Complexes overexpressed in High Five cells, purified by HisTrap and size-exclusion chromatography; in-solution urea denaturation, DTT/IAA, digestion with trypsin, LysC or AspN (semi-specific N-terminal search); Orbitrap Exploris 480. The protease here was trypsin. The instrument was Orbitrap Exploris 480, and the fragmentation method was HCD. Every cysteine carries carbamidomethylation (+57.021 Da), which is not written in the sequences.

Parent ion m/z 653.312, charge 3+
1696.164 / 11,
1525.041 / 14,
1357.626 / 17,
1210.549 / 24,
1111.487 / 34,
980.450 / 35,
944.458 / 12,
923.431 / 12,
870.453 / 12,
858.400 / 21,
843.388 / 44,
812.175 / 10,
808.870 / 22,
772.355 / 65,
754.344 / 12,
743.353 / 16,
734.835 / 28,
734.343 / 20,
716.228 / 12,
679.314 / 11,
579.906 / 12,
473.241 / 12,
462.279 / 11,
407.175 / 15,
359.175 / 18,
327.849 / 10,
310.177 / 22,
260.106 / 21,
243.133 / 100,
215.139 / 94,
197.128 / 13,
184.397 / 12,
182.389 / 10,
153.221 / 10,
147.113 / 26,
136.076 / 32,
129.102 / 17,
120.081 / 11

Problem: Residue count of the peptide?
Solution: A total of 16 residues.

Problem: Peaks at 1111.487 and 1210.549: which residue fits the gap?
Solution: The spacing of 99.062 matches valine (V), whose residue mass is 99.068.

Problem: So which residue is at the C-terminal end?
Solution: Lysine [K].

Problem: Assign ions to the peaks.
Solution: {"y1": 147.113, "y2": 310.177, "y6": 772.355, "y7": 843.388, "y8": 980.450, "y9": 1111.487, "y10": 1210.549, "y11": 1357.626, "y11++": 679.314, "y13++": 808.870, "y14++": 858.400, "b2": 243.133, "b4": 473.241, "b13++": 743.353, "y1-H2O": 129.102, "y6-H2O": 754.344, "b13-H2O++": 734.343, "b13-NH3++": 734.835, "a2": 215.139, "MQ internal": 260.106, "VMQ internal": 359.175, "MQF internal": 407.175, "Imm-F": 120.081, "Imm-Y": 136.076}

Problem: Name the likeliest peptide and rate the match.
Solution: LEVMQFVMHAPSDYYK [99%]

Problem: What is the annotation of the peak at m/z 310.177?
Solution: m/z 310.177 is assigned as y2, that is, the last 2 residues (YK), charge 1+.